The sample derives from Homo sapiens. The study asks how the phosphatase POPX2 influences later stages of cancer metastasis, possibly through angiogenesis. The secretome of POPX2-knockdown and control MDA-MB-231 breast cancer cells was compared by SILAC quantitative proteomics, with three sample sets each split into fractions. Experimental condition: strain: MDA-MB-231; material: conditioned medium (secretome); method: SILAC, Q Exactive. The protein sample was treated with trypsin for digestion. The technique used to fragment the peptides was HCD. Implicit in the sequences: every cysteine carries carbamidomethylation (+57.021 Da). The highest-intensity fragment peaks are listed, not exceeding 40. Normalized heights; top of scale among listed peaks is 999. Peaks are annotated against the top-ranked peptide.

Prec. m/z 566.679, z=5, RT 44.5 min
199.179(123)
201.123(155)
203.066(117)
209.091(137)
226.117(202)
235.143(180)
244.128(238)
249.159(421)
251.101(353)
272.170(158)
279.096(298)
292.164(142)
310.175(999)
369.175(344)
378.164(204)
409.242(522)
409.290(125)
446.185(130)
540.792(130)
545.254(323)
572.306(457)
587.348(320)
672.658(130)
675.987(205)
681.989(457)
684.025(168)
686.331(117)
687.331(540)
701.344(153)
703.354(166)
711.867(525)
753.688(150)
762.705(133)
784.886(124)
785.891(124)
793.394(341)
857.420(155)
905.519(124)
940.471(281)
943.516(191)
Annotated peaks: y2 = 310.175, y3 = 409.242, y4 = 572.306, y5 = 687.331, y8 = 940.471, b2 = 203.066, b4 = 446.185, b5 = 545.254, b12^2+ = 701.344, b18^3+ = 681.989, y2-H2O = 292.164, int(PGVD) = 369.175, int(VDY) = 378.164
Possible peptides:
#1 SDDKVTLEERLDKACEPGVDYVYK: 90%
Mods: only the fixed ones | Calculated monoisotopic mass: 2828.3538 Da | Share of listed intensity explained: 46% | Bond coverage: 10 of 23 | Source protein: Complement C3 (C3, P01024) | Species: Homo sapiens | Neutral mass: 2828.359 Da